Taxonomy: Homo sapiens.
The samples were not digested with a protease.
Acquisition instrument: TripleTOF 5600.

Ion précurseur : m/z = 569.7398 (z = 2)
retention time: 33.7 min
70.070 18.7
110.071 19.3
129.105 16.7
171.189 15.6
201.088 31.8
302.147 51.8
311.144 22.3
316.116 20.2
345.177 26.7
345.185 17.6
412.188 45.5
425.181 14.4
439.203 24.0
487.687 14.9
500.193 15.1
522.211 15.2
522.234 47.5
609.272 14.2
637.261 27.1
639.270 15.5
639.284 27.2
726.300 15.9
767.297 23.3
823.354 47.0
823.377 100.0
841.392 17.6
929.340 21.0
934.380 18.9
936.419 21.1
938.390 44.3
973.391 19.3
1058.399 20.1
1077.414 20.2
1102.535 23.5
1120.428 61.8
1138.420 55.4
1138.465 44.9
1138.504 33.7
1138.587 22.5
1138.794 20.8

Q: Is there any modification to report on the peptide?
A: No reportable modification.

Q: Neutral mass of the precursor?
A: A neutral mass of 1137.465 Da follows from (m/z − 1.00728) × 2.

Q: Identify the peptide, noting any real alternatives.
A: AEDPSAEHPW
Estimated confidence: 99%

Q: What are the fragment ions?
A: 302.147 is y2 | 439.203 is y3 | 639.284 is y5 | 823.377 is y7 | 412.188 is y7 2+ | 938.390 is y8 | 201.088 is b2 | 316.116 is b3 | 500.193 is b5 | 934.380 is b9 | 311.144 is y5-H2O 2+ | 1138.465 is prec | 110.071 is immonium H

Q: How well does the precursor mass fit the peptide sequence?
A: Expected m/z 569.7436; deviation -6.7 ppm.

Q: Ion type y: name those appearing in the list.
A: y2, y3, y5, y7 and y8.

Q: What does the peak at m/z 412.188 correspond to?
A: Peak at m/z 412.188, assigned y7 2+: the last 7 residues (PSAEHPW), charge 2+.

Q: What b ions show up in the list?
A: b2, b3, b5 and b9.